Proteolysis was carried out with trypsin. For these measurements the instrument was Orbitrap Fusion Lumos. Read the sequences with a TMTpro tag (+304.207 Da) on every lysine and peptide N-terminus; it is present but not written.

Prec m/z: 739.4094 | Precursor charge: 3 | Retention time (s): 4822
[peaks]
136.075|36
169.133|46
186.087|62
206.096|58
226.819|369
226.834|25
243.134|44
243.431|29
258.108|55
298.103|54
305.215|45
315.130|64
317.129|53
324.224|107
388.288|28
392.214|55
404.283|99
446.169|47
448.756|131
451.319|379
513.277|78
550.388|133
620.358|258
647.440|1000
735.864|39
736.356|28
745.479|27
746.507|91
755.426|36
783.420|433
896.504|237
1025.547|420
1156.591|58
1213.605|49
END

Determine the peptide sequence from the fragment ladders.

The precursor is at m/z 739.4094, its charge is 3+, and its neutral mass is 2215.206 Da.

The y ladder begins at 19.018 (water plus a proton) and is read from the C-terminus:
y1 451.319: +432.301 = K(+304.21)
y2 550.388: +99.069 = V
y3 647.440: +97.052 = P
y4 746.507: +99.067 = V
The last y ion falls 1469.71 short of MH+, which corresponds to an open gap

Series: b; read from: N-terminus; start: a proton (1.007):
b1 404.283: +403.276 = V with the terminal +304.21
b3 620.358: +216.075 = a gap, perhaps C + L/I, or D + T, or E + S
b4 783.420: +163.062 = Y
b5 896.504: +113.084 = L/I
b6 1025.547: +129.043 = possibly E
b7 1156.591: +131.044 = M
b8 1213.605: +57.014 = G

Between the cleavages of b 1213.605 and y 746.507, by the precursor mass: 257.11 = a gap, perhaps A + W, or E + Q

Reading, N- to C-terminus: V[gap 216.075]YL[gap 129.043]MG[gap 257.11]VPVK (unresolved stretches are given as masses). Each L may be isoleucine.

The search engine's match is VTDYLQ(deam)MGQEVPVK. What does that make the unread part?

Gap 216.075 -> TD (216.075)
Gap 129.043 -> Q(deam) (129.043)
Gap 257.11 -> QE (257.101)
Its calculated mass is 2215.206 Da, and the precursor gives 2215.206.

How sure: firm
Marked peaks: 136.08: Y immonium | 186.09: internal-GQ | 243.13: internal-LQ(deam) | 258.11: internal-QE | 305.22: intact tag | 315.13: internal-GQE | 317.13: internal-MGQ | 324.22: y3^2 | 404.28: b1 | 446.17: internal-Q(deam)MGQ | 451.32: y1 | 550.39: y2 | 620.36: b3 | 647.44: y3 | 746.51: y4 | 755.43: a4 | 783.42: b4 | 896.50: b5 | 1025.55: b6 | 1156.59: b7 | 1213.61: b8